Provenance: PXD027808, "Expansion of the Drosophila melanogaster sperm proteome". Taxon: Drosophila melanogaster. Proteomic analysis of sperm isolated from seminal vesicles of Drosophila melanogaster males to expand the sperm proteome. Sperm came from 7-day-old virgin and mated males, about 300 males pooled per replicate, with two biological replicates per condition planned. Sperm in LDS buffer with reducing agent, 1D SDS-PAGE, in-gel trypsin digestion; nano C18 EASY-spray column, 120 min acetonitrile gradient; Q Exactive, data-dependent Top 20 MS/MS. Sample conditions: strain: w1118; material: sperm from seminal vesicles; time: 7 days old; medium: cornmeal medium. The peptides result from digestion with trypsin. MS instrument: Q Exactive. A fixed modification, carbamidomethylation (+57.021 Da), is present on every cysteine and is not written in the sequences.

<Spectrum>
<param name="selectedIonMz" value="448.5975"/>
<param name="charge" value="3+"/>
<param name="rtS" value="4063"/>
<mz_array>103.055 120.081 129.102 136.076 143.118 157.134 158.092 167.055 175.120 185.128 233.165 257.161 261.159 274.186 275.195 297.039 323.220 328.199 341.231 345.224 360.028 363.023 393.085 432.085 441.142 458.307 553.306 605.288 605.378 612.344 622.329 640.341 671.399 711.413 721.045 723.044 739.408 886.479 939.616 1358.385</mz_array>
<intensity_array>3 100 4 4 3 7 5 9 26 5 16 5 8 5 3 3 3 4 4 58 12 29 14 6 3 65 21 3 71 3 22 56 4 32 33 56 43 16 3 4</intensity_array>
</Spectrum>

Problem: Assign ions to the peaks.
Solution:
imm(F): 120.081
y5: 605.378
y4: 458.307
y3: 345.224
b6: 640.341
b7: 739.408
a7: 711.413
y1: 175.120
b6-H2O: 622.329
b5: 553.306
FL-CO internal: 233.165
b8: 886.479
FL internal: 261.159
a2: 157.134
y2: 274.186
y1-NH3: 158.092
y2-NH3: 257.161
b2: 185.128
y3-NH3: 328.199
b3: 341.231
a6: 612.344
b3-H2O: 323.220

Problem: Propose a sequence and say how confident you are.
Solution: ALRPDSVFLAVR, probability 0.99

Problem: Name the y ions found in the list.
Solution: y1, y2, y3, y4 and y5.

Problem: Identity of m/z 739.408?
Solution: The ion b7 gives the peak at m/z 739.408; it corresponds to the first 7 residues (ALRPDSV), charge 1+.